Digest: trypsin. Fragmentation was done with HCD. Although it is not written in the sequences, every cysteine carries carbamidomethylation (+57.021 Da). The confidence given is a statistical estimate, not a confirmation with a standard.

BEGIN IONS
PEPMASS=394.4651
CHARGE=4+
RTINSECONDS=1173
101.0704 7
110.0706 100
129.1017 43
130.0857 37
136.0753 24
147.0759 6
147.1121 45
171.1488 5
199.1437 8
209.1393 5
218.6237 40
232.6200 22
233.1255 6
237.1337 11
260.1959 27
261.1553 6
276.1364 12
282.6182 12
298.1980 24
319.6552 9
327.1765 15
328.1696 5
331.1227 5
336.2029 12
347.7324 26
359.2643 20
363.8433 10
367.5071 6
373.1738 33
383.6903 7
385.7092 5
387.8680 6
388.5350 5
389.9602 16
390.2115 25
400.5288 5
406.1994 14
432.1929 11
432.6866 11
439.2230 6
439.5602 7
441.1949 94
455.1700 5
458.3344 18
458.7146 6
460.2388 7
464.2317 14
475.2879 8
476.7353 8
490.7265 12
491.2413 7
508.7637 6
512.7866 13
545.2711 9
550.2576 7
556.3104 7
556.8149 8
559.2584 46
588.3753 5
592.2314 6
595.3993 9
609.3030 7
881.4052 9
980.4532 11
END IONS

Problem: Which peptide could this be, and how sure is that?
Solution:
* (ac)-RQHSSQDVHVVLK - almost certain, 99%

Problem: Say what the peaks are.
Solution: 110.0706: imm H | 441.1949: b(7)^2+ | 559.2584: b(9)^2+ | 147.1121: y(1) | 129.1017: y(1)-H2O | 130.0857: y(1)-NH3 | 373.1738: b(9)^3+ | 260.1959: y(2) | 347.7324: y(6)^2+ | 390.2115: precursor-NH3^4+ | 298.1980: y(5)^2+ | 232.6200: b(3)^2+ | 359.2643: y(3) | 458.3344: y(4) | 389.9602: precursor-H2O^4+ | 327.1765: b(2) | 406.1994: b(10)^3+ | 464.2317: b(3) | 512.7866: y(9)^2+ | 276.1364: b(4)^2+ | 490.7265: b(8)^2+ | 336.2029: int. VHV | 980.4532: b(8) | 237.1337: int. VH | 432.1929: b(7)-H2O^2+ | 432.6866: b(7)-NH3^2+ | 319.6552: b(5)^2+ | 595.3993: y(5) | 556.8149: y(10)^2+ M+1 | 199.1437: int. VV | 556.3104: y(10)^2+ | 383.6903: b(6)^2+ | 550.2576: b(9)-H2O^2+ | 101.0704: imm Q | 439.5602: b(11)^3+ M+1 | 439.2230: b(11)^3+ | 331.1227: int. SQD | 171.1488: int. VV-CO | 209.1393: int. VH-CO

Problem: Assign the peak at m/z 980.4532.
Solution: m/z 980.4532: b(8), the first 8 residues (RQHSSQDV), charge 1+.

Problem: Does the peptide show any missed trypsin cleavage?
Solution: 1: after R1.